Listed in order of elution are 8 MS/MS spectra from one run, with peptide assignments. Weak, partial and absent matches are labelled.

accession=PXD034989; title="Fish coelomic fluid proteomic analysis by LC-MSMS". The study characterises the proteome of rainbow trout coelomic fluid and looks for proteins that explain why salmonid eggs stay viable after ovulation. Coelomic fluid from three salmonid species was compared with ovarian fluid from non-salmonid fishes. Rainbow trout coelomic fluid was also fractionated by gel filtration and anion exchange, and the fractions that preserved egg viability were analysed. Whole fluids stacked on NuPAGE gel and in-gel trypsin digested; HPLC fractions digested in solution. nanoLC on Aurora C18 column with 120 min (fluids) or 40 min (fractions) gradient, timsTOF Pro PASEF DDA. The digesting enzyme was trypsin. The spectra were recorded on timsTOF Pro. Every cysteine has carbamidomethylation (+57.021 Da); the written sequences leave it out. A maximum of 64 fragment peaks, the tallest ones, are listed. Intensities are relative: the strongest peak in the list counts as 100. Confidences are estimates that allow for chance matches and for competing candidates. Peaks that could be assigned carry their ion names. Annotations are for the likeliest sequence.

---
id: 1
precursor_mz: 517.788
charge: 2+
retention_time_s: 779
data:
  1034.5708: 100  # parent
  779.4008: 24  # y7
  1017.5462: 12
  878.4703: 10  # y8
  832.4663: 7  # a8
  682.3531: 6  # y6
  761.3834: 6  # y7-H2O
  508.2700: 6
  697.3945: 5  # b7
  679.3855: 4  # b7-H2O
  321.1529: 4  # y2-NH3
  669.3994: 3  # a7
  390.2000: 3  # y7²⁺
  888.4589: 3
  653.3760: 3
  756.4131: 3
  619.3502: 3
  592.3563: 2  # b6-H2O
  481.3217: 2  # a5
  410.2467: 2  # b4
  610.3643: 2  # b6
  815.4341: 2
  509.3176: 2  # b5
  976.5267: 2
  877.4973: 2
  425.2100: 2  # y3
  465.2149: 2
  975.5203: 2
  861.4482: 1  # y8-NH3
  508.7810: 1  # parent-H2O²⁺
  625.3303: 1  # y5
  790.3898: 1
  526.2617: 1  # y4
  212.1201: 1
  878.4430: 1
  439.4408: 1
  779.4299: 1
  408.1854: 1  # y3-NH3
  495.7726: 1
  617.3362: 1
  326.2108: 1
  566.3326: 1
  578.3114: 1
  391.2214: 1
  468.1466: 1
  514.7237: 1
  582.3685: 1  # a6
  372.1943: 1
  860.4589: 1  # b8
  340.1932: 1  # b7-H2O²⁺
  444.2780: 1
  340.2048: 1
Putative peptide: RVPGVTSYR
ID confidence: confident, 99%
Competing matches: n/a

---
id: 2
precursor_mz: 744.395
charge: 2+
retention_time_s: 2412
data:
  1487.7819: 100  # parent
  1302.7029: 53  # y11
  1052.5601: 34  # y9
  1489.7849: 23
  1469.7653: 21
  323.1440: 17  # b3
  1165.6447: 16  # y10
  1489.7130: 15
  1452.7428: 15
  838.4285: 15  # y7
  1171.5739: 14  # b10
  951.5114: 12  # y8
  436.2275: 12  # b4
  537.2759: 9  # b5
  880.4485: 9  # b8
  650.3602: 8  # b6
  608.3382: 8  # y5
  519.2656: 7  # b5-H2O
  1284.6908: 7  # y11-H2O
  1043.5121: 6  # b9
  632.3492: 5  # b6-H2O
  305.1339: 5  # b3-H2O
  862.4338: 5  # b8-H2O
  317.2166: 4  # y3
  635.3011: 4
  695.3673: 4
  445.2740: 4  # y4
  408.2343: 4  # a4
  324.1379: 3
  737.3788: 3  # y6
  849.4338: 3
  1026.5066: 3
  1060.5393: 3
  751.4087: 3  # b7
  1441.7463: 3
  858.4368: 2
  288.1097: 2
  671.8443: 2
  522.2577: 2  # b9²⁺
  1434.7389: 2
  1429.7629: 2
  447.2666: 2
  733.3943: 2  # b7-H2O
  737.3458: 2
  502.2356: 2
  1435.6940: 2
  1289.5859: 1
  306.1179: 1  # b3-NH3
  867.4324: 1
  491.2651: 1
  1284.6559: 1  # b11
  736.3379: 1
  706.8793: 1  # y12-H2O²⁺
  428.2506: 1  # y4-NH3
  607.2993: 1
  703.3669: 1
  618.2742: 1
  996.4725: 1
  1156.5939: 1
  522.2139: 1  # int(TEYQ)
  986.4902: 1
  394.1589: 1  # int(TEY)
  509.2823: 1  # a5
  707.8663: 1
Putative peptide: GQHLTITEYQIGK
ID confidence: confident, 99%
Competing matches: n/a

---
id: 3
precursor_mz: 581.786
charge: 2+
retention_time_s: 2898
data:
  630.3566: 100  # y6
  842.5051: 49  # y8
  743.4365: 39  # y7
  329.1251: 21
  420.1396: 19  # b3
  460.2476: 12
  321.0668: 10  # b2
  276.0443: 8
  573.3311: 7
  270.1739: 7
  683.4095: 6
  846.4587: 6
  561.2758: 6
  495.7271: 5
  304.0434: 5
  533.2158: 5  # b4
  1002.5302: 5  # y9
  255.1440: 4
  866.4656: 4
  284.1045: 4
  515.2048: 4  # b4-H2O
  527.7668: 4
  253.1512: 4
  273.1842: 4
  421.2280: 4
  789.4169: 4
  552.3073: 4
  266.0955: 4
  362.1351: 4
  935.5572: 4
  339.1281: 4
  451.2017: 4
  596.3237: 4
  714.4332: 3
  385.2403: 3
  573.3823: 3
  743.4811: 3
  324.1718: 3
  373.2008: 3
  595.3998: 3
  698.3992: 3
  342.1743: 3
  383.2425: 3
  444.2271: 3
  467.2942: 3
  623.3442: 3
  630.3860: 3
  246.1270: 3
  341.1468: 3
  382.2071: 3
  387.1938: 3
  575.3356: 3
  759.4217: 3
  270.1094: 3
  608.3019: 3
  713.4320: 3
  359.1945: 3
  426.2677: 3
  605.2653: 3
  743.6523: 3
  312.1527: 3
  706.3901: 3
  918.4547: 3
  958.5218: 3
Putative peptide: CCVLTPLSGR
ID confidence: probable, 90%
Competing matches: n/a

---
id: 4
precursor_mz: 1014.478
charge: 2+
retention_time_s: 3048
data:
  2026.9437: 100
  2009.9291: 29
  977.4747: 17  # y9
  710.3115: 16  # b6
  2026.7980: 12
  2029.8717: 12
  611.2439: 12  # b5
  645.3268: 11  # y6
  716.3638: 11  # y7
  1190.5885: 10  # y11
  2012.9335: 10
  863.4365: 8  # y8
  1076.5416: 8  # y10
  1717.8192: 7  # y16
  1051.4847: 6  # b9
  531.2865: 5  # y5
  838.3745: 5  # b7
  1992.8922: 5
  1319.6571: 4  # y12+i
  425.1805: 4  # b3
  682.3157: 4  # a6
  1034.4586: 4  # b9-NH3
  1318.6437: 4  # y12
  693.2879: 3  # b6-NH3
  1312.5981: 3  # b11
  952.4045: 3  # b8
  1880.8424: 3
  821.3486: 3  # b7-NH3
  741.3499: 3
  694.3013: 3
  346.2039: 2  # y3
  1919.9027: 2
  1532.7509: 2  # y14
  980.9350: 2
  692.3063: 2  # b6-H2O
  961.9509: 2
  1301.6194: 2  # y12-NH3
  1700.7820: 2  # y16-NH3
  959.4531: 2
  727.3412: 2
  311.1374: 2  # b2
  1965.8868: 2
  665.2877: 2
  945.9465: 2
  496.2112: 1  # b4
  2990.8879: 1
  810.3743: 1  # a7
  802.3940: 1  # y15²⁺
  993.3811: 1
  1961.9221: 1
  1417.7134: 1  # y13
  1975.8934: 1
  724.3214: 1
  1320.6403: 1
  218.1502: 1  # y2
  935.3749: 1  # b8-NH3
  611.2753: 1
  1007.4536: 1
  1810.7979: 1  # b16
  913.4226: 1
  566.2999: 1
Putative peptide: FYNADVQNVNFANGQQAK
ID confidence: confident, 99%
Competing matches: n/a

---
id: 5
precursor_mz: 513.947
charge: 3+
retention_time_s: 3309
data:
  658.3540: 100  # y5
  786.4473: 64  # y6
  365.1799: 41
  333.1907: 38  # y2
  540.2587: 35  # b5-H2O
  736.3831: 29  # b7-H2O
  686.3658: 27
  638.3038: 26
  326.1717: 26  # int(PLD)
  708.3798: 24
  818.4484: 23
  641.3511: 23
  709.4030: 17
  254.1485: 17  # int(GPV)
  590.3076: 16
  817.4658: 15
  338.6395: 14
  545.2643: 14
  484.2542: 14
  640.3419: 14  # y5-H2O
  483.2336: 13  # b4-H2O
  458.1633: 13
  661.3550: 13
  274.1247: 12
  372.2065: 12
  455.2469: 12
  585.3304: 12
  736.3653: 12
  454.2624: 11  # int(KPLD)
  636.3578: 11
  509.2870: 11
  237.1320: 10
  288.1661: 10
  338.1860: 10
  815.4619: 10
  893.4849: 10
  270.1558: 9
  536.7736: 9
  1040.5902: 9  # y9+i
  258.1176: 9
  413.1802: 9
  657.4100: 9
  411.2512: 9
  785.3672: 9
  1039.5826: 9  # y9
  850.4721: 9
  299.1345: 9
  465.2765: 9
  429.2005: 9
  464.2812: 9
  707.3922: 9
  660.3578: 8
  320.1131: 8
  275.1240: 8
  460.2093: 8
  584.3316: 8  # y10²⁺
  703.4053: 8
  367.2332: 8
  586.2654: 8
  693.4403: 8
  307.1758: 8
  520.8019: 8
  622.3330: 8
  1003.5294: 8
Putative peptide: QLMQGPVKPLDWK
ID confidence: probable, 90%
Competing matches: n/a

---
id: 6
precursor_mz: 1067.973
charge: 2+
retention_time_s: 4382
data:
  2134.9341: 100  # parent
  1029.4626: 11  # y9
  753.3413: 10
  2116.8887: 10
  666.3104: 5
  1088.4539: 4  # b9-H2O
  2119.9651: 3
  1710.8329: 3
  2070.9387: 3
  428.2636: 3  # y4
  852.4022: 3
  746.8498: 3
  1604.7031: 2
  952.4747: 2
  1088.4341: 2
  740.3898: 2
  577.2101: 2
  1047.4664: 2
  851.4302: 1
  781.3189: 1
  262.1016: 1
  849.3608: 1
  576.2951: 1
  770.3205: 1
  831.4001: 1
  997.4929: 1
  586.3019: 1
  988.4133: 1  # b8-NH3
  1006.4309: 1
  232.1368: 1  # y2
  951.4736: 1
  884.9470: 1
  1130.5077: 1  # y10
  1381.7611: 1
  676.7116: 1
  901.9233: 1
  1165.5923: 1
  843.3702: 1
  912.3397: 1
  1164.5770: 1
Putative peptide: WM[Oxidation]LNSEDLTPEDEMPVGR
ID confidence: possible, 60%
Competing matches: n/a

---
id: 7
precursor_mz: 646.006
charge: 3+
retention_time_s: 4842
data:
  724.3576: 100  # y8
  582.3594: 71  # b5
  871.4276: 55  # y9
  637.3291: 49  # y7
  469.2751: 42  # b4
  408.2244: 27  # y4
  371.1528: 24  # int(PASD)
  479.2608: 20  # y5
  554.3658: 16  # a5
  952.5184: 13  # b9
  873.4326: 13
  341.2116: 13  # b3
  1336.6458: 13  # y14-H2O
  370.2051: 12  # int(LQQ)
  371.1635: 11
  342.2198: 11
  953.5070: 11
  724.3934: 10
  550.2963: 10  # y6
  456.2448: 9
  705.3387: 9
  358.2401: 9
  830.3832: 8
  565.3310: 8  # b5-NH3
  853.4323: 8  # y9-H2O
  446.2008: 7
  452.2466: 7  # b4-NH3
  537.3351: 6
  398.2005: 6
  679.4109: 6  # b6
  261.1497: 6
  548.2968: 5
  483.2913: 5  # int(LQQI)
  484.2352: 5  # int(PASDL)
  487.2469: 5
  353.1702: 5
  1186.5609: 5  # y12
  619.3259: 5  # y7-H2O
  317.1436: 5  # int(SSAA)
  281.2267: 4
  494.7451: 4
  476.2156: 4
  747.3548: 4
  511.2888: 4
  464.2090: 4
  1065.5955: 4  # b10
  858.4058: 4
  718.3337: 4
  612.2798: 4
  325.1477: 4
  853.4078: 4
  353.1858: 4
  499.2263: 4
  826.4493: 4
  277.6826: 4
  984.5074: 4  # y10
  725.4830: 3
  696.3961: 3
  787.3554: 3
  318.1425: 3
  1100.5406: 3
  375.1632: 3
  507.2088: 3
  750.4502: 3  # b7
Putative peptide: VLQQIPASDLFSSAAFGGK
ID confidence: confident, 99%
Competing matches: n/a

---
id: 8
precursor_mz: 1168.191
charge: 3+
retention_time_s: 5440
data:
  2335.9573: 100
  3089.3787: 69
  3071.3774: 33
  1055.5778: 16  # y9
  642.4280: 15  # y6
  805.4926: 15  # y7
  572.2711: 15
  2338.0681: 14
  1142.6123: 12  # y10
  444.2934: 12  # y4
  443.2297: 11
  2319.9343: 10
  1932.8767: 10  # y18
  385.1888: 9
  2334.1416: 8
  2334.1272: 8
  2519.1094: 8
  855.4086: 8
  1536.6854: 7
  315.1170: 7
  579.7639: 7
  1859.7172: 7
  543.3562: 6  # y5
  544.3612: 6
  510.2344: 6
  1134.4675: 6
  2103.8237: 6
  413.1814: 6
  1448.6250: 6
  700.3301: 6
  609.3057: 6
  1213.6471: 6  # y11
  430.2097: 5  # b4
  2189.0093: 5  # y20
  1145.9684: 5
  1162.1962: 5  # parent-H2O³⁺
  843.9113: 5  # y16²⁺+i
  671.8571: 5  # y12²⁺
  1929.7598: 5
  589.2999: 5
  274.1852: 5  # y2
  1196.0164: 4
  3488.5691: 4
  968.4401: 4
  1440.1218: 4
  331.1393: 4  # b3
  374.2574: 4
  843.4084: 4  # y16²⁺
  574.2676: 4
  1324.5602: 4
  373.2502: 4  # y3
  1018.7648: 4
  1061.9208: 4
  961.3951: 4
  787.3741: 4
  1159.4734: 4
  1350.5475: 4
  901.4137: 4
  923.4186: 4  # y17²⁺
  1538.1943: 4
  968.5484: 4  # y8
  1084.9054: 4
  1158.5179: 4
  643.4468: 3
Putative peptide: CGLVPVMVEQSNQQSCNDGGEASSYYVVAVVR
ID confidence: probable, 90%
Competing matches: n/a